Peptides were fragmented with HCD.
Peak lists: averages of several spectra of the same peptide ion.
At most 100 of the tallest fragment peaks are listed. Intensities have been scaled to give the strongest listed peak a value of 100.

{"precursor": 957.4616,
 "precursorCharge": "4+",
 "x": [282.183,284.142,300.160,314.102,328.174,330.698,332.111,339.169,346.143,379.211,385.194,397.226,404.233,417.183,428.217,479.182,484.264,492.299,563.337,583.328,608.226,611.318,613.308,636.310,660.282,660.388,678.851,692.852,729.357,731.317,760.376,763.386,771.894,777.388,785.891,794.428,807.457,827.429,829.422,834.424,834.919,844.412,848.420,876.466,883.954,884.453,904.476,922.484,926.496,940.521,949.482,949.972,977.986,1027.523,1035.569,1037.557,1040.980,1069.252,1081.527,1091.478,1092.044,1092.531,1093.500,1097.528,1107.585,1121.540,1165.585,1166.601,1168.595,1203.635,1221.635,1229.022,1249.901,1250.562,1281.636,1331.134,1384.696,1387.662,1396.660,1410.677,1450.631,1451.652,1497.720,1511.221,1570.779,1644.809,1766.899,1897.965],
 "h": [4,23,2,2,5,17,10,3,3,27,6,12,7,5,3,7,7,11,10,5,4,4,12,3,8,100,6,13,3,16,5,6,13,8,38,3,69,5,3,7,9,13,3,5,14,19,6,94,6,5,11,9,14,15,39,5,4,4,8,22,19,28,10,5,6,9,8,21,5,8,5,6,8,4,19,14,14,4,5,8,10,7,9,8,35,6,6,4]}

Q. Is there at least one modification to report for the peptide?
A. No, none.

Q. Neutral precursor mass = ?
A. 3825.817 Da, calculated as (m/z − 1.00728) × 4.

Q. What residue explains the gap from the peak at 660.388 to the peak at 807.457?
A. The distance between the peaks is 147.069, which fits the residue mass of phenylalanine (F), 147.068.

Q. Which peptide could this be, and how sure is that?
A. LTKGQEHALENYWPVMGVEFSEDMLDFPALFGR (prob. 99%)

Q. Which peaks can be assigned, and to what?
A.
660.39 y6+
922.48 y8+
807.46 y7+
1035.57 y9+
785.89 b13++
1570.78 b13+
1092.53 b19++ isotope
379.21 y3+
284.14 int. WP
1166.60 y10+
884.45 b15++ isotope
1281.64 y11+
1092.04 b19++
330.70 y6++
1027.52 b18++
883.95 b15++
977.99 b17++
1331.13 b23++
1384.70 b12+
692.85 b12++
613.31 int. PVMGVE
492.30 y4+
949.48 b16++
563.34 y5+
332.11 int. SED
1497.72 y13+
949.97 b16++ isotope
834.92 b14++ isotope
1165.59 b20++
1203.64 b11-H2O+
1410.68 y12+
777.39 b20+++
834.42 b14++
479.18 int. FSED
484.26 int. PVMGV
404.23 y7++
1644.81 y14+
1107.59 b10+
1766.90 b15+
385.19 int. PVMG
904.48 y8-H2O+
1221.64 b11+
1396.66 b24++
328.17 int. PVM
417.18 int. MGVE
1387.66 b24-H2O++
1897.97 b16+
611.32 b11++
282.18 int. PAL
428.22 int. ALEN
794.43 b7+
314.10 int. SED-H2O

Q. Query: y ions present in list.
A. y3, y4, y5, y6, y7, y8, y9, y10, y11, y12, y13 and y14.

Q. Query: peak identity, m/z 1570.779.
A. At m/z 1570.779 the ion is b13+, which denotes the first 13 residues (LTKGQEHALENYW), charge 1+.

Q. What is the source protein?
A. tRNA (guanine-N(7)-)-methyltransferase (trmB, P0A8I5), residues 30 to 62.

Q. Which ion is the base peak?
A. Ion y6+ is the peak at m/z 660.388: the last 6 residues (PALFGR), charge 1+.